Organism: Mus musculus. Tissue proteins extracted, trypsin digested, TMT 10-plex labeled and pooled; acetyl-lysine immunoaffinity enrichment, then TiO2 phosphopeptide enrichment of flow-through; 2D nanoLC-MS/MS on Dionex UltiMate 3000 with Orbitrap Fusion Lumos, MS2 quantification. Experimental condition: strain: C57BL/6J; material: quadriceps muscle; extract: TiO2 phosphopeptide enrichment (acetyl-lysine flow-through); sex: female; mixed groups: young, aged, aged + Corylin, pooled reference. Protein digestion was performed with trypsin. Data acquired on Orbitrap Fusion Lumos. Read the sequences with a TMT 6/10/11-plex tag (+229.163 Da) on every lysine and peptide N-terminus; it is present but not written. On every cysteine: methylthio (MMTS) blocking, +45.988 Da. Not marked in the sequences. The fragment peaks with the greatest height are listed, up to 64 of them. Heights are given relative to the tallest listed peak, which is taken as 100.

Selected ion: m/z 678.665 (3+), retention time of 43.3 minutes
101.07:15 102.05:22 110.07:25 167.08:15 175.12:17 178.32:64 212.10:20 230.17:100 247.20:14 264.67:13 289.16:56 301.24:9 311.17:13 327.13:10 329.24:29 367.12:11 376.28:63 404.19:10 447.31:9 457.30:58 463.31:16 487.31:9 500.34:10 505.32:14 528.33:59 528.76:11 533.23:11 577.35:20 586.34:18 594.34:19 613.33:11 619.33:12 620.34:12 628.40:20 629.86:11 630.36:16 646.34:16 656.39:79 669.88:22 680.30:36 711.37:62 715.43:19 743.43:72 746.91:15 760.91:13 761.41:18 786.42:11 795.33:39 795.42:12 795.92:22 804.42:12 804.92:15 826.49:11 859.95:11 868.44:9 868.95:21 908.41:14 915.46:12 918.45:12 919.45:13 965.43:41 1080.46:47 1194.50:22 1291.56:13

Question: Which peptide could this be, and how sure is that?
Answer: VQAQSPNDGLDFQ(deam)DNR, probability 0.99

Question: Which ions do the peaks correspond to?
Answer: 230.17 -> cleaved tag, 656.39 -> b4, 743.43 -> b5, 528.33 -> b3, 457.30 -> b2, 289.16 -> y2, 1080.46 -> y9, 965.43 -> y8, 795.33 -> y6, 680.30 -> y5, 329.24 -> b1, 1194.50 -> y10, 212.10 -> internal PN, 628.40 -> a4, 715.43 -> a5, 175.12 -> y1, 101.07 -> immonium Q, 908.41 -> y7, 1291.56 -> y11, 533.23 -> y4, 327.13 -> internal PND, 404.19 -> y3, 500.34 -> a3, 301.24 -> a1